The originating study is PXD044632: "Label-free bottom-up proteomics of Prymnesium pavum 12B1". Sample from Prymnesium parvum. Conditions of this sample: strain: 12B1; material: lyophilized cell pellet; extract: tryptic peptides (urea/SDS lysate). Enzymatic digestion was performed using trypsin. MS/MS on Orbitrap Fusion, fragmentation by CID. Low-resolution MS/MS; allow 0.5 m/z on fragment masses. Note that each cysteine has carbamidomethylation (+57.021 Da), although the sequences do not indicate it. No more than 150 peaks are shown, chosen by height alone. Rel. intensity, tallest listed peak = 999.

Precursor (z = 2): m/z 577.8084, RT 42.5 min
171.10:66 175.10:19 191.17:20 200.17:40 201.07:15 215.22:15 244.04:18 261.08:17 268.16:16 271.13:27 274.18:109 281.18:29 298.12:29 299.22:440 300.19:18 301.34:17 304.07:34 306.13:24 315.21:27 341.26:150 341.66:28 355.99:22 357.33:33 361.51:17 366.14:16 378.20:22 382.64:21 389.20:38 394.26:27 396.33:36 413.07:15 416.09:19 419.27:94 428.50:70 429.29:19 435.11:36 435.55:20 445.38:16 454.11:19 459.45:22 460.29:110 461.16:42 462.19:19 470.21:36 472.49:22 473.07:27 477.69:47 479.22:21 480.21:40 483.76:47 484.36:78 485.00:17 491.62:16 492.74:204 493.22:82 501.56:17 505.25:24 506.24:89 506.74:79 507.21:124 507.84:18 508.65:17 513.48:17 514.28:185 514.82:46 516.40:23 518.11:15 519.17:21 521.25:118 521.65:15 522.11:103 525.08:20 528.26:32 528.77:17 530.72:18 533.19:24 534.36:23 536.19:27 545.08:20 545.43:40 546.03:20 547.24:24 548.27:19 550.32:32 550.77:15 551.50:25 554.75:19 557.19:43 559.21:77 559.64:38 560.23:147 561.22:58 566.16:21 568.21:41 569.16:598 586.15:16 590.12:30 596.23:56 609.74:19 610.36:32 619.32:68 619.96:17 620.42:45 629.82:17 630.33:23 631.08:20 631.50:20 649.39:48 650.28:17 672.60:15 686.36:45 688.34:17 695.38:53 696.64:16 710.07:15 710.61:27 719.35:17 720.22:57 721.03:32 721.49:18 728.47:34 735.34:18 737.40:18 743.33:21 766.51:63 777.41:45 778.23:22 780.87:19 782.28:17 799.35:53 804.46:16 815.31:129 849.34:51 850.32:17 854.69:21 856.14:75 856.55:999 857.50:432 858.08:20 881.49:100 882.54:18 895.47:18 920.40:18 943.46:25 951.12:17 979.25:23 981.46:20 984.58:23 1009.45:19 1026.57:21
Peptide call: VAQPAEVADVR (almost certain, 98%)
Chemical formula: C49H83N15O17
Precursor mass error: -6.0 ppm
Matched intensity: 43%
Cleavages seen: 7 of 10
Protein: molybdopterin molybdotransferase (AB1Y20_006178, A0AB34J1X6)
Protein positions: 135-145
Order not shown by the fragments: V1-A2, A5-E6, V10-R11
Matched peaks:
856.55  y8
569.16  precursor-H2O++
299.22  b3
857.50  y8 isotope
492.74  y9++
460.29  y4
274.18  y2
881.49  b9
171.10  b2
766.51  b8
596.23  b6
695.38  b7
461.16  y4 isotope
389.20  y3
396.33  b4
281.18  b3-H2O
984.58  y9
378.20  b4-H2O
882.54  b9 isotope